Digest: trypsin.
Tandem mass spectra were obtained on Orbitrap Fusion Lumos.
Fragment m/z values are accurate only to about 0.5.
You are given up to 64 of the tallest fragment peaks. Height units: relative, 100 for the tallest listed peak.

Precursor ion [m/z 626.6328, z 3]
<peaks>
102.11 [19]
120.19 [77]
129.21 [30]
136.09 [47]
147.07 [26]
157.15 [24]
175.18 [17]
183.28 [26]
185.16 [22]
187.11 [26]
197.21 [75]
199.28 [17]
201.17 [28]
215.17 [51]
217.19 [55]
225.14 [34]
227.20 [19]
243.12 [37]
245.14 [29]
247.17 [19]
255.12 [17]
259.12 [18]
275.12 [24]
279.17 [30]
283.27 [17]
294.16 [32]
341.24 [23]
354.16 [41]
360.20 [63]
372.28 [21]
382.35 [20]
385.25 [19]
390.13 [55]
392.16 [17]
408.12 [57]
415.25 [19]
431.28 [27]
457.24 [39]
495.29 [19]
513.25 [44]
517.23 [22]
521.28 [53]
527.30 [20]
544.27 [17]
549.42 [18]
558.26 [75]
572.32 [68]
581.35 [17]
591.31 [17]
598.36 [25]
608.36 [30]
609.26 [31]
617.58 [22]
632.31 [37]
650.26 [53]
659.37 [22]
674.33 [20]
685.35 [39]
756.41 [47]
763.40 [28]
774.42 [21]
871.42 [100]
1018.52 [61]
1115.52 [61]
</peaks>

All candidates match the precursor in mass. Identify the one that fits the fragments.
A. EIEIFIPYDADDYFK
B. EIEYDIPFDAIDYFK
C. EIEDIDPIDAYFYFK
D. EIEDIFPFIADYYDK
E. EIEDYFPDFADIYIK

Final answer: B, EIEYDIPFDAIDYFK.

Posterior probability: 99%
Identified fragments: 147.07 y1 | 294.16 y2 | 457.24 y3 | 572.32 y4 | 685.35 y5 | 756.41 y6 | 871.42 y7 | 1018.52 y8 | 1115.52 y9 | 558.26 y9^2 | 243.12 b2 | 372.28 b3 | 650.26 b5 | 763.40 b6 | 382.35 b6^2 | 549.42 y9-18^2 | 225.14 b2-18 | 354.16 b3-18 | 517.23 b4-18 | 495.29 b8-18^2 | 102.11 a1 | 215.17 a2 | 120.19 immonium F | 136.09 immonium Y